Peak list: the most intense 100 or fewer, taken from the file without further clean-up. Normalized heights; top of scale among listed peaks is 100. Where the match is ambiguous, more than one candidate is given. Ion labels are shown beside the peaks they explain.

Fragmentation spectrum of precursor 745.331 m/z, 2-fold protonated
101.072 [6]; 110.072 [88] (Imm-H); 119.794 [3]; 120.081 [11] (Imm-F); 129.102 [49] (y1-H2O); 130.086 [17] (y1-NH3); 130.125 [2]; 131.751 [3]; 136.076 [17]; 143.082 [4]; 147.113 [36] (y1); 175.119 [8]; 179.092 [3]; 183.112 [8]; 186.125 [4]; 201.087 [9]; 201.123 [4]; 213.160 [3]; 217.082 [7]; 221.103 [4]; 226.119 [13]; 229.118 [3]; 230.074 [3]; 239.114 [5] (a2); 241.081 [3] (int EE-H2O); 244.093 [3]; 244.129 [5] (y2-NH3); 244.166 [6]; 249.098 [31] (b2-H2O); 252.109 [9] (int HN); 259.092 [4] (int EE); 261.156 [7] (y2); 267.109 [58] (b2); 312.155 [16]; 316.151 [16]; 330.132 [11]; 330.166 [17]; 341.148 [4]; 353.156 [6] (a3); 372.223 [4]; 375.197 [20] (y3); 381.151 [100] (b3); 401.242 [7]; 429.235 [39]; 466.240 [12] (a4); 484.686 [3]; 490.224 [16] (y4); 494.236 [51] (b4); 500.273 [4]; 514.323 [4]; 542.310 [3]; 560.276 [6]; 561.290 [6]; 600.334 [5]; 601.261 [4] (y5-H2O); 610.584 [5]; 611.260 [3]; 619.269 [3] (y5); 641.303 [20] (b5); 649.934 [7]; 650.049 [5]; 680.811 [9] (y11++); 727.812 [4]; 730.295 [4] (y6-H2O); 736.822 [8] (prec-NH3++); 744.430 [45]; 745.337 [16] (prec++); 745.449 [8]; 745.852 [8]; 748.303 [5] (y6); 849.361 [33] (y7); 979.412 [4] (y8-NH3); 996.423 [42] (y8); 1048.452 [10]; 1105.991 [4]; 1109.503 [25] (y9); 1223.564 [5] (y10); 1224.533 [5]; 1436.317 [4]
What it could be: {"(ac)-SHNLFTEEDNNK": "almost certain"}
Mods: acetylation on the N-terminus; Monoisotopic mass: 1488.6481 Da; Share of listed intensity explained: 66%; Cleavages seen: 11 of 11; From protein: Inhibitor of cysteine peptidase (Tb08.11J15.50, Q57YP6); Protein's organism: Trypanosoma brucei

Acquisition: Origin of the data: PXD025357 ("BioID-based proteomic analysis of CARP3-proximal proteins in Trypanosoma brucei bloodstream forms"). Sample origin: Trypanosoma brucei. The sample: material: cells; time: bloodstream form. Peptides were generated by digestion with trypsin. Instrument: Q Exactive. Charge deconvolution was applied to those fragments whose charge was readable.